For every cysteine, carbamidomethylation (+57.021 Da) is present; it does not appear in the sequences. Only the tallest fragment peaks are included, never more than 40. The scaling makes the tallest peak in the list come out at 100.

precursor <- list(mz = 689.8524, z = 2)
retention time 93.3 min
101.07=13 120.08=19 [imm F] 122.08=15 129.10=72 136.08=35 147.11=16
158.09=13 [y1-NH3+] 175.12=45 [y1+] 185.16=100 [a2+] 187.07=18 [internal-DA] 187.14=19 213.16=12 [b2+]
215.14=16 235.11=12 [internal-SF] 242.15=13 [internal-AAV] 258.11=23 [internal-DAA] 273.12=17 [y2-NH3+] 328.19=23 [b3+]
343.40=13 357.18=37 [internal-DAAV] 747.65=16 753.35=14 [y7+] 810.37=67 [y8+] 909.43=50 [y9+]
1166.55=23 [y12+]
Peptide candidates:
  VIDAAVGSFAASDR, probability 90%
Mods: none | Mass error: +1.0 ppm | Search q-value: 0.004 | Observed mass: 1377.690 Da | Residues whose order the peaks leave open: V1-I2, S8-D13

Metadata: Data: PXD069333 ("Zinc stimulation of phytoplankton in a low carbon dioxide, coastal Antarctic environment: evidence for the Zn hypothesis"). Shipboard incubation experiments with natural coastal Antarctic phytoplankton communities tested whether zinc, iron and vitamin B12 limit growth. Seawater was amended with iron, zinc, B12, combinations, or the iron chelator desferrioxamine B, and the biomass was analysed by metaproteomics to detect zinc and iron stress proteins. The sample: organism: marine phytoplankton community (marine metagenome); material: seawater particulate biomass on GFF filter; setting: coastal Antarctic surface ocean, shipboard incubation; treatment: zinc. Protein cleavage by trypsin. What were the spectra measured on? Orbitrap Fusion.